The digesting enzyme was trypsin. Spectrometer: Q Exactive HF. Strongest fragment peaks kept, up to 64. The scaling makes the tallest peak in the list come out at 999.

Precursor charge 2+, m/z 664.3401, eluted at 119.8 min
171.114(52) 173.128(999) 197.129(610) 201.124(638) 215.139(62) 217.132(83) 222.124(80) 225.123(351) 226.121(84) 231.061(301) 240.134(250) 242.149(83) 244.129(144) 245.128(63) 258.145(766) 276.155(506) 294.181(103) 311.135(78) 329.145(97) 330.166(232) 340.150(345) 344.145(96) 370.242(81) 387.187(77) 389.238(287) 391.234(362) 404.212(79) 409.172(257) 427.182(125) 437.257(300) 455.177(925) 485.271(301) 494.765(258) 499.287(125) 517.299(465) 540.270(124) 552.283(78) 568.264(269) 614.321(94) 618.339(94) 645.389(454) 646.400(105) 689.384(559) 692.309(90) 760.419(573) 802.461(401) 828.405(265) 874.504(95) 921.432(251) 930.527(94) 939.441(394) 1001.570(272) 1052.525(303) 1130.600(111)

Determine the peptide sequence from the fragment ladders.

Neutral precursor mass: 1326.666 Da, from m/z 664.3401 at charge 2+.

y series, read from the C-terminus, beginning at water plus a proton (19.018):
y2 276.155: +257.137 = a gap (could be E + K, or R + T, in either order)
y3 389.238: +113.083 = L/I
y4 517.299: +128.061 = Q
y5 645.389: +128.090 = K
y6 760.419: +115.030 = D
Subtracting the last y ion from MH+: 567.25 = an unresolved gap

b ladder (N-terminus first), start = proton (1.007):
b(n) 225.123: +224.116 = an unresolved gap
b(n) 340.150: +115.027 = D
b(n) 455.177: +115.027 = D
b(n) 568.264: +113.087 = L/I
b(n) 939.441: +371.177 = an unresolved gap
b(n) 1052.525: +113.084 = L/I
Delta mass, final b ion to full peptide (MH+ minus water): 257.14 = a gap (could be E + K, or R + T, in either order)

Combined: <224.116>DDLDKQL<257.137>. These steps give only the mass of each gap. Read L as L or I.

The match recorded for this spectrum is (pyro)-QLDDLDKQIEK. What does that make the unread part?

Gap 224.116 -> (pyro)-QL (224.116)
Gap 257.137 -> EK (257.138)
Whole peptide: calculated 1326.667 Da, measured 1326.666.

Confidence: 0.99
Peak annotations: 455.177 is b(4); 258.145 is y(2)-H2O; 197.129 is a(2); 760.419 is y(6); 276.155 is y(2); 517.299 is y(4); 645.389 is y(5); 939.441 is b(8); 225.123 is b(2); 340.150 is b(3); 1052.525 is b(9); 231.061 is internal DD; 485.271 is internal LDKQ; 437.257 is y(7)++; 389.238 is y(3); 568.264 is b(5); 494.765 is y(8)++; 921.432 is b(8)-H2O; 244.129 is internal DK; 499.287 is y(4)-H2O; 427.182 is a(4); 540.270 is a(5); 344.145 is internal LDD; 242.149 is internal QI; 370.242 is internal KQI; 552.283 is y(9)++